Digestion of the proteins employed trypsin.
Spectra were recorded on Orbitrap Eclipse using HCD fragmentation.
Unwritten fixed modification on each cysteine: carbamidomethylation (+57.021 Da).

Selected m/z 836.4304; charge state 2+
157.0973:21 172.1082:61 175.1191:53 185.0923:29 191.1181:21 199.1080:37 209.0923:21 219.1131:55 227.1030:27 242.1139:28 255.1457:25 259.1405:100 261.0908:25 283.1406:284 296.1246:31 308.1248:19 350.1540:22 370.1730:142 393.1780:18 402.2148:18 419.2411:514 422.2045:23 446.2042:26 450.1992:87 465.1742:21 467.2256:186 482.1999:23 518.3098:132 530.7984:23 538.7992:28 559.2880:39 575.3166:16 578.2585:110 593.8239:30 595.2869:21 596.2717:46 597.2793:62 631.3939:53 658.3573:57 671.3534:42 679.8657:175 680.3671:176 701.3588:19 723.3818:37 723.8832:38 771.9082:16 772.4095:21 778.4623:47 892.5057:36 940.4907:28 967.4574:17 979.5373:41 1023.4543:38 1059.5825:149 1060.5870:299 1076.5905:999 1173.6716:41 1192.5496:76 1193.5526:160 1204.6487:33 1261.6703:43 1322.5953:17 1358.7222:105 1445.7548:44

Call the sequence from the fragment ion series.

Precursor (2+) at m/z 836.4304: neutral mass 1670.846 Da.

y ions: C-terminus first, starting mass water plus a proton (19.018):
y1 175.1191: +156.1013 = R
y3 419.2411: +244.1220 = a gap, perhaps F + P, or L/I + M
y4 518.3098: +99.0687 = V
y5 631.3939: +113.0841 = L/I
y6 778.4623: +147.0684 = F
y7 892.5057: +114.0434 = N
y8 979.5373: +87.0316 = S
y9 1076.5905: +97.0532 = P
y10 1204.6487: +128.0582 = Q
y11 1261.6703: +57.0216 = G
y12 1358.7222: +97.0519 = P
y13 1445.7548: +87.0326 = S
End of the y ladder to MH+: 226.10 = a gap, perhaps E + P

b ladder, starting at 1.007 for a proton, read from the N-terminus:
b2 227.1030: +226.0957 = a gap, perhaps E + P
b? 596.2717: +369.1687 = a stretch of undetermined residues

Partial sequence: [226.0957]SPGQPSNFLV[244.1220]R. Any L could be I.

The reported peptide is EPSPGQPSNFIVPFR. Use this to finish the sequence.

- EP: calculated 226.095, observed 226.0957
- PF: calculated 244.121, observed 244.1220
Calculated mass 1670.842 Da; observed 1670.846 Da.

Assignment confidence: 99%
Labelled peaks: 1076.5905 y9, 419.2411 y3, 283.1406 int(PGQ), 467.2256 int(PSPGQ), 680.3671 y12^2+ 13C, 679.8657 y12^2+, 370.1730 int(SPGQ), 518.3098 y4, 578.2585 b6-H2O, 1358.7222 y12, 450.1992 b5-H2O, 658.3573 int(PSNFIV), 175.1191 y1, 631.3939 y5, 778.4623 y6, 596.2717 b6, 1445.7548 y13, 1261.6703 y11, 671.3534 y12-NH3^2+, 979.5373 y8, 559.2880 int(PSNFI), 723.8832 y13^2+ 13C, 1023.4543 b10-H2O, 723.3818 y13^2+, 199.1080 a2, 892.5057 y7, 1204.6487 y10, 296.1246 b3-H2O, 593.8239 y10-H2O^2+, 185.0923 int(PS), 538.7992 y9^2+, 242.1139 int(SPG), 227.1030 b2, 446.2042 int(PSNF), 157.0973 int(PS-CO), 772.4095 y14^2+ 13C, 209.0923 b2-H2O, 402.2148 y3-NH3, 393.1780 b4-H2O, 771.9082 y14^2+